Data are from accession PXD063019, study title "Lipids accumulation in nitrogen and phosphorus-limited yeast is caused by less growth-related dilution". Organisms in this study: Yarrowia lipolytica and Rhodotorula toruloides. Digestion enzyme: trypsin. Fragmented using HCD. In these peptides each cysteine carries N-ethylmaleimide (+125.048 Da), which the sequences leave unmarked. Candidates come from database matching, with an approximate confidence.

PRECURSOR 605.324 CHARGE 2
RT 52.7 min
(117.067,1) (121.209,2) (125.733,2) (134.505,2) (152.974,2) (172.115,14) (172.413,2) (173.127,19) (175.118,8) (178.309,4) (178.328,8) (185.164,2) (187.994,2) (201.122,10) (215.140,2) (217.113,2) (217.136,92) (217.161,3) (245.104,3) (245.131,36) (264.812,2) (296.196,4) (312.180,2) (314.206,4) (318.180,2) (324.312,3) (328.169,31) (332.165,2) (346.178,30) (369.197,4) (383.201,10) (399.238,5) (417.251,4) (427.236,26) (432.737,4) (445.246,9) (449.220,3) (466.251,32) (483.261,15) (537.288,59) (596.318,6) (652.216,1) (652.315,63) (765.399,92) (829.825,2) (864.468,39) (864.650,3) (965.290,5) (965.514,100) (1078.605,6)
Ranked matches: {"MITVIDAPGHR": "99%"}
Modifications: none; Chemical formula: C52H88N16O15S; Theoretical neutral mass: 1208.6336 Da; Bonds covered: 10 of 10
Annotated peaks: 175.118 -> y1 | 312.180 -> y2 | 369.197 -> y3 | 466.251 -> y4 | 537.288 -> y5 | 652.315 -> y6 | 765.399 -> y7 | 383.201 -> y7(2+) | 864.468 -> y8 | 432.737 -> y8(2+) | 965.514 -> y9 | 483.261 -> y9(2+) | 1078.605 -> y10 | 245.131 -> b2 | 346.178 -> b3 | 445.246 -> b4 | 449.220 -> y4-17 | 328.169 -> b3-18 | 427.236 -> b4-18 | 217.136 -> a2 | 318.180 -> a3 | 417.251 -> a4 | 596.318 -> parent-18(2+) | 173.127 -> int. TV-28 | 201.122 -> int. TV | 215.140 -> int. IT | 296.196 -> int. ITV-18 | 314.206 -> int. ITV